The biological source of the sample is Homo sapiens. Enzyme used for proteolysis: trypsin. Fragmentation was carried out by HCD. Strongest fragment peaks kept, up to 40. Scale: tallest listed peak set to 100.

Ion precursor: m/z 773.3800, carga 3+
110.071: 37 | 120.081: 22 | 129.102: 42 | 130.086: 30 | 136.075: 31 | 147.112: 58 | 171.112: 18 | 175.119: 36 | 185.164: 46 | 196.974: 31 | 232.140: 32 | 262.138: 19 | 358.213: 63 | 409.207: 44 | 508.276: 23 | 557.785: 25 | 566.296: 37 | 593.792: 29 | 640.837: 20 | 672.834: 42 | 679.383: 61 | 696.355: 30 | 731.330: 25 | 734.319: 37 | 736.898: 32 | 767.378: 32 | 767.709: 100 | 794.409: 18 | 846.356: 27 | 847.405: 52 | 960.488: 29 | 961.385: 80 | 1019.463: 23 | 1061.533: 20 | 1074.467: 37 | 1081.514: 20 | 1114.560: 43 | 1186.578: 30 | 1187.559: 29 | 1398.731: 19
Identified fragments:
ion	m/z
Imm-F	120.081
y(1)	175.119
y(6)(2+)	358.213
y(10)-NH3(2+)	557.785
y(10)(2+)	566.296
y(12)(2+)	679.383
b(7)	731.330
y(13)(2+)	736.898
prec-H2O(3+)	767.378
prec-NH3(3+)	767.709
y(14)(2+)	794.409
b(8)	846.356
b(9)	961.385
b(10)	1074.467
y(20)(2+)	1081.514
y(10)-NH3	1114.560
b(11)	1187.559
Peptide: RAAETSDDDLIPFGDRPTVSR [very likely, 90%]
Modifications: none
Precursor error: -5.0 ppm
Intensity explained: 48%
Backbone bonds with an ion: 8 of 20
Protein: Roquin-1 (RC3H1, Q5TC82)
Neutral mass: 2317.118 Da
Order taken from the database: A2-D7, P12-D15, R16-S20